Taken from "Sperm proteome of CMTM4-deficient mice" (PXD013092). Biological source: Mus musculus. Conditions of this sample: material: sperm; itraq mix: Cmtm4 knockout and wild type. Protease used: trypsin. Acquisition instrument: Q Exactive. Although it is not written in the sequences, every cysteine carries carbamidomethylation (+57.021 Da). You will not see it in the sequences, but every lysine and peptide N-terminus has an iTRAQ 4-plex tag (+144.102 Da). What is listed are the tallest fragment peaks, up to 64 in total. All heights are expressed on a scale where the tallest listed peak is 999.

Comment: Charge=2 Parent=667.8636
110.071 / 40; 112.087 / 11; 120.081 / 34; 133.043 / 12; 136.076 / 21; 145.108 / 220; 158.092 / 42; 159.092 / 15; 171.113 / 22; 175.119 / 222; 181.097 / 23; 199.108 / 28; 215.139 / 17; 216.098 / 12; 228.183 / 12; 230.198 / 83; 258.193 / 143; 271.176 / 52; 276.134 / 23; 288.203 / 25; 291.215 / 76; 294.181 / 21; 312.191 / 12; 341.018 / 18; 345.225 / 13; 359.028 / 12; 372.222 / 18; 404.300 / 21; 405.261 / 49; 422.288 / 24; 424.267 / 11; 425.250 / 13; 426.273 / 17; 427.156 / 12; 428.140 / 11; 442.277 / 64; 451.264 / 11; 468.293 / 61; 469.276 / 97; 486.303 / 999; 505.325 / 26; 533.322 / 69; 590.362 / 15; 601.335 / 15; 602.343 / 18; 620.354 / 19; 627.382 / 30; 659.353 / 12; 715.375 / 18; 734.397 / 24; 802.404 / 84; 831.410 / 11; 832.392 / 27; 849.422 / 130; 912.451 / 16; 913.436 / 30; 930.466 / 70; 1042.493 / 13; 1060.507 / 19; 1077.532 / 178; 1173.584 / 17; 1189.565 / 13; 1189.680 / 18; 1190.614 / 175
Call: LFQSNDPTLR 99%
PTMs: only the fixed ones
Calculated mass: 1333.7112 Da
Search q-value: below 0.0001
From protein: Coatomer subunit gamma-1 (Copg1, Q9QZE5)
Species: Mus musculus
Observed mass: 1333.713 Da
Ions assigned: 486.303: y4, 175.119: y1, 145.108: intact tag, 1077.532: y9, 258.193: b1, 849.422: b6, 469.276: y4-NH3, 802.404: y7, 230.198: a1, 930.466: y8, 533.322: b3, 468.293: y4-H2O, 271.176: y2-NH3, 405.261: b2, 158.092: y1-NH3, 120.081: imm. F, 913.436: y8-NH3, 199.108: PT internal, 832.392: b6-NH3, 505.325: a3, 288.203: y2, 734.397: b5, 181.097: PT-H2O internal, 276.134: FQ internal, 171.113: PT-CO internal, 294.181: PTL-H2O internal, 620.354: b4, 1060.507: y9-NH3, 372.222: y3-NH3, 715.375: y6, 602.343: b4-H2O, 215.139: TL internal, 912.451: y8-H2O, 601.335: y5, 659.353: precursor-NH3²⁺, 216.098: QS internal, 312.191: PTL internal, 112.087: imm. R-NH3, 831.410: b6-H2O